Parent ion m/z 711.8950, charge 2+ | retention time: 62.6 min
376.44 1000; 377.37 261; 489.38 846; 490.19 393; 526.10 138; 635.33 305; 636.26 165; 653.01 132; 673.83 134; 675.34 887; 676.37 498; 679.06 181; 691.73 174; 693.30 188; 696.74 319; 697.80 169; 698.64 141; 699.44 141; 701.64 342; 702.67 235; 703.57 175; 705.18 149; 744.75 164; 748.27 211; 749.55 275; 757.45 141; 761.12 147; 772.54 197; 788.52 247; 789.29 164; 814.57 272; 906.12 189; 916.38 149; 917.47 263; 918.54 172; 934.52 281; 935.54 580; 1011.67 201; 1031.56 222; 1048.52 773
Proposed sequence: NVEYEIWLK[TMT6plex] [0.99]
Molecular formula: C65[13C]4H104N13[15N]O18
Theoretical neutral mass: 1421.7758 Da
Error: -0.2 ppm
Explained intensity: 45%
Order taken from the database: N1-Y4
Marked peaks:
376.44 → y1
377.37 → y1+i
489.38 → y2
635.33 → b5
636.26 → b5+i
675.34 → y3
676.37 → y3+i
748.27 → b6
788.52 → y4
916.38 → b7-H2O
917.47 → y5
918.54 → y5+i
934.52 → b7

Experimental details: Organisms in this study: Homo sapiens and Mus musculus. Recorded for this sample: material: sorted blood reticulocytes; method: TMT multiplexed, SPS-MS3 with FAIMS; fraction: BPRP fraction 01. Peptides were produced with trypsin as the protease. Acquired with CID fragmentation. Fragment m/z values are accurate only to about 0.5.